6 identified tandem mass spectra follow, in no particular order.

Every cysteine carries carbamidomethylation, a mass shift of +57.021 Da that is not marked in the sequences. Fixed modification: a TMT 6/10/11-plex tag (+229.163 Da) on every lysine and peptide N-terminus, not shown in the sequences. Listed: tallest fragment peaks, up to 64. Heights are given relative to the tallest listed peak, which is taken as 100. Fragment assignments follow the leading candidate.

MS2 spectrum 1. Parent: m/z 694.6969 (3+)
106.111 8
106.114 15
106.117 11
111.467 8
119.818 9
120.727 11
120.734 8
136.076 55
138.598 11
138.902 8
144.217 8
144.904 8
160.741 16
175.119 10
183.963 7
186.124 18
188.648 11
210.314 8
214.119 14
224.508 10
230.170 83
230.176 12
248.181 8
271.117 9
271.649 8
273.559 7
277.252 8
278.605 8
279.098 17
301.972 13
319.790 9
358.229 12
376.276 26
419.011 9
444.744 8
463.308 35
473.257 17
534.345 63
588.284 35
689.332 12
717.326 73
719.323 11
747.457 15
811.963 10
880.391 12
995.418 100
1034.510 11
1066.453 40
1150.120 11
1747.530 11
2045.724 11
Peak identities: {"376.276": "y1+ +K", "463.308": "y2+ +S", "534.345": "y3+ +A", "747.457": "y5+ +NV", "358.229": "b1+ +Q", "473.257": "b2+ +D", "588.284": "b3+ +D", "717.326": "b4+ +E", "880.391": "b5+ +Y", "995.418": "b6+ +D", "1066.453": "b7+ +A", "689.332": "a4+", "186.124": "int(VN-CO)", "214.119": "int(VN)", "279.098": "int(YD)", "136.076": "imm. Y", "230.170": "whole tag"}
Proposed sequence: QDDEYDAIGVNVASK [99%]

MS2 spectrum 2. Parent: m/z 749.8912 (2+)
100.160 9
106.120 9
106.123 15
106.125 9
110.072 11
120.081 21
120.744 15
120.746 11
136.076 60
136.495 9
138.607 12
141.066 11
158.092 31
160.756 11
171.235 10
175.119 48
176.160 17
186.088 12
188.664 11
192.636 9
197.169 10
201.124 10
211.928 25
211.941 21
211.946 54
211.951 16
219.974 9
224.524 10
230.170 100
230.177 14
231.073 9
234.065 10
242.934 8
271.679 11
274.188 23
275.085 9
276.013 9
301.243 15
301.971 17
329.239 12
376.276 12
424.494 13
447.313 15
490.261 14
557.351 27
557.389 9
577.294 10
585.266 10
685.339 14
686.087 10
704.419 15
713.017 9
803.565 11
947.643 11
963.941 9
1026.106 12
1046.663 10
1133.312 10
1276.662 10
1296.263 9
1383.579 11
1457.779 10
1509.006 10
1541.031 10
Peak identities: {"175.119": "y1+ +R", "274.188": "y2+ +V", "490.261": "y4+ +SE", "577.294": "y5+ +S", "329.239": "b1+ +V", "557.351": "b3+ +ID", "704.419": "b4+ +F", "158.092": "y1-NH3+", "301.243": "a1+", "120.081": "imm. F", "230.170": "whole tag"}
Proposed sequence: VIDFAM(ox)SSEVR [99%]

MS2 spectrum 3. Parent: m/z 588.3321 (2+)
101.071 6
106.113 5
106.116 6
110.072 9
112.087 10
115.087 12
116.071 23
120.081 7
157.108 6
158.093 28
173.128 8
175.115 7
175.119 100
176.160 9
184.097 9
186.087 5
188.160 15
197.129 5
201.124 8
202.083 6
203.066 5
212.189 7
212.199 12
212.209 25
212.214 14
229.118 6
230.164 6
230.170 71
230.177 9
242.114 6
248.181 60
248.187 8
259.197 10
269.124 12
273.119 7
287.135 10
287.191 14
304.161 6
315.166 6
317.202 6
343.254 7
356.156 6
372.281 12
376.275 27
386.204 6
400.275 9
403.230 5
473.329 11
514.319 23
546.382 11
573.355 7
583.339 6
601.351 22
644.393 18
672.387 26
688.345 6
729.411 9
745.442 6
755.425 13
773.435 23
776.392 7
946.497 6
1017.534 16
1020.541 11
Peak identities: {"175.119": "y1+ +R", "304.161": "y2+ +E", "403.230": "y3+ +V", "776.392": "y7+", "287.191": "b1+ +G", "400.275": "b2+ +L", "514.319": "b3+ +N", "601.351": "b4+ +S", "672.387": "b5+ +A", "773.435": "b6+ +T", "157.108": "y1-H2O+", "158.093": "y1-NH3+", "287.135": "y2-NH3+", "386.204": "y3-NH3+", "583.339": "b4-H2O+", "755.425": "b6-H2O+", "259.197": "a1+", "372.281": "a2+", "573.355": "a4+", "644.393": "a5+", "745.442": "a6+", "273.119": "int(NSA)", "315.166": "int(LNS)", "112.087": "imm. R-NH3", "230.170": "whole tag"}
Proposed sequence: GLNSATVER [99%]

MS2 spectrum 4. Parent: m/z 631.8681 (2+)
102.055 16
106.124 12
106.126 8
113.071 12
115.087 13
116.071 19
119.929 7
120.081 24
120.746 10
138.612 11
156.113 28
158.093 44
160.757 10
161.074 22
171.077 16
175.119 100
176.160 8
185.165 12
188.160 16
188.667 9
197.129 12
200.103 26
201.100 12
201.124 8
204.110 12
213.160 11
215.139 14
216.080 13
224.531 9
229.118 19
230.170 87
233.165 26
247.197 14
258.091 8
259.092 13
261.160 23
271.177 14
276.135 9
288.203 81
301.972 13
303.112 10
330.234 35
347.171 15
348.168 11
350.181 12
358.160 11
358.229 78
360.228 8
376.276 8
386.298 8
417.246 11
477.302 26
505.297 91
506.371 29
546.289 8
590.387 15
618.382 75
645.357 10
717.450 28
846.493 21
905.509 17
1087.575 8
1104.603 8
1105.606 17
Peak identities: {"175.119": "y1+ +R", "288.203": "y2+ +L", "417.246": "y3+ +E", "546.289": "y4+ +E", "645.357": "y5+ +V", "905.509": "y7+ +FI", "358.229": "b1+ +Q", "505.297": "b2+ +F", "618.382": "b3+ +I", "717.450": "b4+ +V", "846.493": "b5+ +E", "158.093": "y1-NH3+", "271.177": "y2-NH3+", "330.234": "a1+", "477.302": "a2+", "590.387": "a3+", "185.165": "int(IV-CO)", "201.124": "int(VE-CO)", "213.160": "int(IV)", "229.118": "int(VE)", "233.165": "int(FI-CO)", "259.092": "int(EE)", "261.160": "int(FI)", "358.160": "int(VEE)", "360.228": "int(FIV)", "102.055": "imm. E", "120.081": "imm. F", "230.170": "whole tag"}
Proposed sequence: QFIVEELR [99%]

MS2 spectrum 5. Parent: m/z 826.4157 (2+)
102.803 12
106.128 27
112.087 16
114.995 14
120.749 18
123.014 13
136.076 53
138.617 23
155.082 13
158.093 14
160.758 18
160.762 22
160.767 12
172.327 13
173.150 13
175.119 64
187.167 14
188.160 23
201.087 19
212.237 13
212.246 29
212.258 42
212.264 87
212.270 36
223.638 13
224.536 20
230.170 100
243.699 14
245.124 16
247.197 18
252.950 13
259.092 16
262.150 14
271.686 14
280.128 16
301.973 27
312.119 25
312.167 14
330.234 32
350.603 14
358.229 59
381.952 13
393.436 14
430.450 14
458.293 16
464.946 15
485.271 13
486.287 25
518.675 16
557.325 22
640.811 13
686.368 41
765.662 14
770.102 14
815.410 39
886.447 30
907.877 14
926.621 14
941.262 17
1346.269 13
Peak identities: {"175.119": "y1+ +R", "262.150": "y2+ +S", "358.229": "b1+ +Q", "486.287": "b2+ +Q", "557.325": "b3+ +A", "686.368": "b4+ +E", "815.410": "b5+ +E", "886.447": "b6+ +A", "158.093": "y1-NH3+", "245.124": "y2-NH3+", "330.234": "a1+", "458.293": "a2+", "112.087": "imm. R-NH3", "136.076": "imm. Y", "230.170": "whole tag"}
Proposed sequence: QQAEEAYNNLSR [99%]

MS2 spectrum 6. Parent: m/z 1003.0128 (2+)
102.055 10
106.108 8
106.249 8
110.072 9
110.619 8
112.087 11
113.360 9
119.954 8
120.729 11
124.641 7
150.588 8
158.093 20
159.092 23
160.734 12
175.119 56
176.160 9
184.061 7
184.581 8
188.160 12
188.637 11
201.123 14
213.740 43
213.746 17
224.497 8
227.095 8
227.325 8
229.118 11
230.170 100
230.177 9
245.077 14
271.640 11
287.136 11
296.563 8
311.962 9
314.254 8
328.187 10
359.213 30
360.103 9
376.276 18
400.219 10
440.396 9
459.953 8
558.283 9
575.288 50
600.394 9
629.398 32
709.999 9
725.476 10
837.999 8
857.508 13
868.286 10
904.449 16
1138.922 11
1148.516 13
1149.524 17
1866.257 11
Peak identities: {"175.119": "y1+ +R", "629.398": "y5+", "857.508": "y7+ +ID", "359.213": "b1+ +E", "575.288": "b3+ +TD", "904.449": "b6+ +ITD", "1148.516": "b8+ +ED", "158.093": "y1-NH3+", "287.136": "y2-NH3+", "400.219": "y3-NH3+", "328.187": "int(IDV)", "360.103": "int(DED)", "102.055": "imm. E", "112.087": "imm. R-NH3", "230.170": "whole tag", "1149.524": "b8+ M+1"}
Proposed sequence: ETDITDEDIDVILER [90%]

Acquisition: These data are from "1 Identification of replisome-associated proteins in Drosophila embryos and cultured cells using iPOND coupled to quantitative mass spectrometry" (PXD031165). Source organism: Drosophila melanogaster. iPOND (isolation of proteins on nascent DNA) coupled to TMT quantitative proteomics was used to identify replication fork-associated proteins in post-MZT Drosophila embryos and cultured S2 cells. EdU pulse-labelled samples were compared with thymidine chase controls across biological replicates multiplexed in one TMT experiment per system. Sample details: material: whole embryos; time: 3-5 h after egg laying (post-MZT); extract: iPOND streptavidin pull-down of EdU-labelled nascent chromatin; multiplexed conditions: EdU pulse and thymidine chase replicates. Proteins were digested with trypsin. Tandem mass spectra were obtained by HCD.